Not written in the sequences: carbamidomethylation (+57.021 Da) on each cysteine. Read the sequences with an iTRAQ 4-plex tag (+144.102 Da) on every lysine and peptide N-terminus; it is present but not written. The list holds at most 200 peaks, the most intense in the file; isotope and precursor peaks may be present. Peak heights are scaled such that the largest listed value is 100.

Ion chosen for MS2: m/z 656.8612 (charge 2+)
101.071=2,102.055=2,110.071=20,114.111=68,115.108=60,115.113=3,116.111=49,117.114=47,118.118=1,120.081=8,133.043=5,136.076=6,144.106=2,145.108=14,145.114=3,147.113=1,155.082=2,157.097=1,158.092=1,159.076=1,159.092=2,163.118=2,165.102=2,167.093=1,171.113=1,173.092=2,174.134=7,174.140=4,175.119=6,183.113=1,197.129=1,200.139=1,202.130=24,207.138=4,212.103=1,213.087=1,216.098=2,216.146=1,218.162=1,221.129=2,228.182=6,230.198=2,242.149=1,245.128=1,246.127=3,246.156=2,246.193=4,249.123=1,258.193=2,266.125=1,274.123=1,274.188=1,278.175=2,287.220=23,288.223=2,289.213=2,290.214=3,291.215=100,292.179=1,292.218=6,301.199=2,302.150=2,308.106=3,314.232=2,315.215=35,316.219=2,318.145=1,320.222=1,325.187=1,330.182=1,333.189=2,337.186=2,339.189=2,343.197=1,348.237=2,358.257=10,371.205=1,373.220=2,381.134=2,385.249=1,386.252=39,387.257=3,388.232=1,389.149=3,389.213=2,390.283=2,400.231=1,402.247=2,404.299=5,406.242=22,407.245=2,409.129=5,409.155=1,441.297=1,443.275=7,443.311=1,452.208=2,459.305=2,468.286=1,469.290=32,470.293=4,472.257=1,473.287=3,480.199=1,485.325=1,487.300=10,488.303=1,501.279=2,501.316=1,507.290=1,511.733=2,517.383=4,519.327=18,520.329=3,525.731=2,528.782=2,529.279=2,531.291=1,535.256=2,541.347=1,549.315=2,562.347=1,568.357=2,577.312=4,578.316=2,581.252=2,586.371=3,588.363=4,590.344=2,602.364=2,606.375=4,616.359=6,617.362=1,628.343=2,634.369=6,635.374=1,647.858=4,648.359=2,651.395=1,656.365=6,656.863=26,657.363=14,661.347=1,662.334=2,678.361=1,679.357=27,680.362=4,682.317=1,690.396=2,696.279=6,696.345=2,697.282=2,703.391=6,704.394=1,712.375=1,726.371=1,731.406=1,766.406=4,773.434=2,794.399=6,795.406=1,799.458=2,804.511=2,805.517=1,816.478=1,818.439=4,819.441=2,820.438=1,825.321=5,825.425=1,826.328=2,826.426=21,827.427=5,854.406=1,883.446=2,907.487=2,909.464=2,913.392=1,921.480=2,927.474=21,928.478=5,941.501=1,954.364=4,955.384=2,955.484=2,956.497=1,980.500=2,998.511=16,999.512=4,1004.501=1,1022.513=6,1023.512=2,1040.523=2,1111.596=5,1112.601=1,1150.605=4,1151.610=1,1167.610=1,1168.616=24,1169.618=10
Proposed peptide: GLATFCLDK
Conf.: 99%
Elemental formula: C53[13C]6H97N13[15N]2O16S
Calculated mass: 1311.7100 Da
Error: -1.7 ppm
Cleavages seen: 8 of 8
Fragment matches: 114.111 -> reporter; 115.108 -> reporter; 115.113 -> reporter; 116.111 -> reporter; 117.114 -> reporter; 118.118 -> reporter 13C; 120.081 -> immonium F; 133.043 -> immonium C(cam); 145.108 -> whole tag; 155.082 -> int(AT-H2O); 173.092 -> int(AT); 174.134 -> a1; 202.130 -> b1; 221.129 -> int(TF-CO); 246.127 -> int(CL-CO); 249.123 -> int(TF); 274.123 -> int(CL); 274.188 -> y1-NH3; 287.220 -> a2; 288.223 -> a2 13C; 291.215 -> y1; 292.218 -> y1 13C; 308.106 -> int(FC); 315.215 -> b2; 316.219 -> b2 13C; 358.257 -> a3; 386.252 -> b3; 387.257 -> b3 13C; 388.232 -> y2-H2O; 389.149 -> int(CLD); 389.213 -> y2-NH3; 406.242 -> y2; 407.245 -> y2 13C; 409.155 -> int(TFC); 459.305 -> a4; 469.290 -> b4-H2O; 470.293 -> b4-H2O 13C; 487.300 -> b4; 488.303 -> b4 13C; 501.316 -> y3-H2O; 519.327 -> y3; 520.329 -> y3 13C; 606.375 -> a5; 616.359 -> b5-H2O; 617.362 -> b5-H2O 13C; 634.369 -> b5; 635.374 -> b5 13C; 647.858 -> p-H2O++; 648.359 -> p-H2O++ 13C; 656.863 -> p++; 657.363 -> p++ 13C; 661.347 -> y4-H2O; 662.334 -> y4-NH3; 679.357 -> y4; 680.362 -> y4 13C; 766.406 -> a6; 794.399 -> b6; 795.406 -> b6 13C; 826.426 -> y5; 827.427 -> y5 13C; 907.487 -> b7; 909.464 -> y6-H2O; 927.474 -> y6; 928.478 -> y6 13C; 980.500 -> y7-H2O; 998.511 -> y7; 999.512 -> y7 13C; 1004.501 -> b8-H2O; 1022.513 -> b8; 1023.512 -> b8 13C; 1111.596 -> y8; 1112.601 -> y8 13C

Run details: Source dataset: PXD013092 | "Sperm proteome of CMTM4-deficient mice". This sample is of Mus musculus origin. Sample conditions: material: sperm; itraq mix: Cmtm4 knockout and wild type. Protein digestion was performed with trypsin. Instrument | Q Exactive.